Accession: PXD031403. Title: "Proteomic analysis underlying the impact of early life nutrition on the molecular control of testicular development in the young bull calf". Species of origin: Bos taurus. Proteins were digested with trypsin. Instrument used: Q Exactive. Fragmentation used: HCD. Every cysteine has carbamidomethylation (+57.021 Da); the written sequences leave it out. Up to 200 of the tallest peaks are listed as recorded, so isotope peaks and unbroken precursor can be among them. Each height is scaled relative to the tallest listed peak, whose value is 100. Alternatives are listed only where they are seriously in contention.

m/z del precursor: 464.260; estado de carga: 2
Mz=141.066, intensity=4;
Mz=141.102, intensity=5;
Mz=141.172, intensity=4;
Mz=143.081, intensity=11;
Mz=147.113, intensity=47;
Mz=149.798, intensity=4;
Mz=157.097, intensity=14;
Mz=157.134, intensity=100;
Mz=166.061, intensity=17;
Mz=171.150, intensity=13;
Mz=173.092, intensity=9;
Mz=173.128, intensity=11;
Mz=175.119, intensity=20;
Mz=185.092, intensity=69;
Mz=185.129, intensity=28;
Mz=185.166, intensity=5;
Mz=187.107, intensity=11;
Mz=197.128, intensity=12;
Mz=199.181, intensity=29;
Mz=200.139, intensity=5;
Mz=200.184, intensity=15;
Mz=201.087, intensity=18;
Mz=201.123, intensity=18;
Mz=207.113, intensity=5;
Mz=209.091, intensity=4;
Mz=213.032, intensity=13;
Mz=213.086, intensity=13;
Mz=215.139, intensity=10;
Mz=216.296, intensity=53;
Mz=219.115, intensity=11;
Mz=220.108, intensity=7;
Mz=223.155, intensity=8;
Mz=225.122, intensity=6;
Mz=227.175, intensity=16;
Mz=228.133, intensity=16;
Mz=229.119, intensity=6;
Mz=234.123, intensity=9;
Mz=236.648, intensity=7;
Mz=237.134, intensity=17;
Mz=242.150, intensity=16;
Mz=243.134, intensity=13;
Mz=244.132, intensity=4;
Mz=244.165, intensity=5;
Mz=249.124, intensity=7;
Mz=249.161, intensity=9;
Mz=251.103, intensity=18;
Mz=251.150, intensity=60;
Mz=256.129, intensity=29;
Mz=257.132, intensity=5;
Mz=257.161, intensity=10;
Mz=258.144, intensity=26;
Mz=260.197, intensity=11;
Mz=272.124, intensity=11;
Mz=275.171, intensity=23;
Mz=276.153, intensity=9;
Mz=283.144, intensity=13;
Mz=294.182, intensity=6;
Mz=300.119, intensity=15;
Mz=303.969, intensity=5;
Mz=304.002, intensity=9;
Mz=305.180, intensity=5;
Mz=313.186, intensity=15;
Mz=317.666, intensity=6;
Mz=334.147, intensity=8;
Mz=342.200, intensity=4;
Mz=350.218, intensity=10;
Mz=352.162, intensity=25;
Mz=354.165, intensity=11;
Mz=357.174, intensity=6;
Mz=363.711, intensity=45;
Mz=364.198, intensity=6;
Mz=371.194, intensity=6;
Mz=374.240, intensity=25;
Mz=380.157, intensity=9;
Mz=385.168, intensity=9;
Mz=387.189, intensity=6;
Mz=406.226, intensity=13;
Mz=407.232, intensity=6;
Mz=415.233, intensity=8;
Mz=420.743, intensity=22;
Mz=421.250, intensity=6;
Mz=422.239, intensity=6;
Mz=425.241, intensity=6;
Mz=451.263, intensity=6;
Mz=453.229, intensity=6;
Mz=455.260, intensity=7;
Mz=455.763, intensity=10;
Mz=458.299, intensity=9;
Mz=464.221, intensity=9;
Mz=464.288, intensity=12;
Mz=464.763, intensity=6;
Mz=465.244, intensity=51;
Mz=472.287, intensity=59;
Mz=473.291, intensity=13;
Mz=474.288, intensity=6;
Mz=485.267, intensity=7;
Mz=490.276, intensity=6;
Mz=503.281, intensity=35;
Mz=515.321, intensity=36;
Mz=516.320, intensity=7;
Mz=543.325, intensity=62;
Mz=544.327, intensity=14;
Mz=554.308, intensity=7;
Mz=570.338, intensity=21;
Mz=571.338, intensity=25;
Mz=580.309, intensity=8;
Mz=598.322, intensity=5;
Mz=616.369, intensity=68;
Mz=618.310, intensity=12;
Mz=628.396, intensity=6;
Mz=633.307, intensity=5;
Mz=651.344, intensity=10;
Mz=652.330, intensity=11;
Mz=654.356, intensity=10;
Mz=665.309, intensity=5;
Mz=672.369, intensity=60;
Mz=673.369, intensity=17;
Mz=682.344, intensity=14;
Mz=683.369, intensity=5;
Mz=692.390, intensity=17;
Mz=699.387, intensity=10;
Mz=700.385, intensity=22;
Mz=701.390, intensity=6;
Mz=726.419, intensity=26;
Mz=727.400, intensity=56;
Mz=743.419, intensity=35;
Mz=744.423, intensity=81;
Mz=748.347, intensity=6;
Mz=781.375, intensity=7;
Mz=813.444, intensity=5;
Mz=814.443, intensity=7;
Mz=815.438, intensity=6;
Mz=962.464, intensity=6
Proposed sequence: SPDIPLSAK, 95%
Modifications: none
Chemical formula: C41H70N10O14
Matched intensity: 16%
Bonds covered: 6 of 8
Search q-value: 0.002
Source protein: Pleckstrin and Sec7 domain containing 3 (PSD3, A0AAA9SYK3)
Location: 289-297
Organism: Bos taurus
Identified fragments:
b2 185.092
y1 147.113
y7-NH3++ 363.711
y5 515.321
y7 743.419
y8++ 420.743
y2-NH3 201.123
b3 300.119
a2 157.097
a3 272.124
y5-H2O++ 249.161
y5 iso1 516.320
p-H2O++ 455.260
y6 628.396
y3 305.180
y2-H2O 200.139